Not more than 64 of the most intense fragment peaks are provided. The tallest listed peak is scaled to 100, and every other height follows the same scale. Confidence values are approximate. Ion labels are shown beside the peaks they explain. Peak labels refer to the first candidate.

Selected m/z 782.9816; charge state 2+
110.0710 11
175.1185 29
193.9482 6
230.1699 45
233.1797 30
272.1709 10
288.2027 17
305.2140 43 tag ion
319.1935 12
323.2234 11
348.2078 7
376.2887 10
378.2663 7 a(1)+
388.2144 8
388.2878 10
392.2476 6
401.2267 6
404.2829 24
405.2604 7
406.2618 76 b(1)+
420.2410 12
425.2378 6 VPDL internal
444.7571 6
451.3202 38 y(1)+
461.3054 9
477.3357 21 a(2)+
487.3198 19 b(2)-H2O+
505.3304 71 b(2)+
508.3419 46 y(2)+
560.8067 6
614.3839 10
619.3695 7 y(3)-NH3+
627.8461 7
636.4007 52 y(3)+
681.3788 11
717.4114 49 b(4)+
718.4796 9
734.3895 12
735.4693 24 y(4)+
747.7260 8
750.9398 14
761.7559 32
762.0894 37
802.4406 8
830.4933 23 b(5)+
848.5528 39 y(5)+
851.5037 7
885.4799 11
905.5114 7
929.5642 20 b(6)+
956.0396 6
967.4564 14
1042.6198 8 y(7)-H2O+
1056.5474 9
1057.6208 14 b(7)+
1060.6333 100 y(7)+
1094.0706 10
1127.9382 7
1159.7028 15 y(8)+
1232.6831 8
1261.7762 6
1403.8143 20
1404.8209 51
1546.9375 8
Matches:
  [TMTpro]-TVPDLVQGK[TMTpro]	0.99
Formula: C58[13C]14H123N13[15N]4O20
Theoretical neutral mass: 1563.9481 Da
Mass error: +0.3 ppm
Bonds covered: 7 of 8
From protein: Titin (Ttn, A2ASS6)
Protein positions: 15336-15344
Species: Mus musculus
Termini: one end was not made by the enzyme

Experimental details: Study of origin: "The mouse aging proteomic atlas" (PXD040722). Source organism: Mus musculus. Sample details: strain: C57BL/6J; genotype: wild type; mixed in run: ages 6, 15, 24 and 30 months. Proteins were subjected to digestion with trypsin. Acquisition instrument: Orbitrap Fusion Lumos.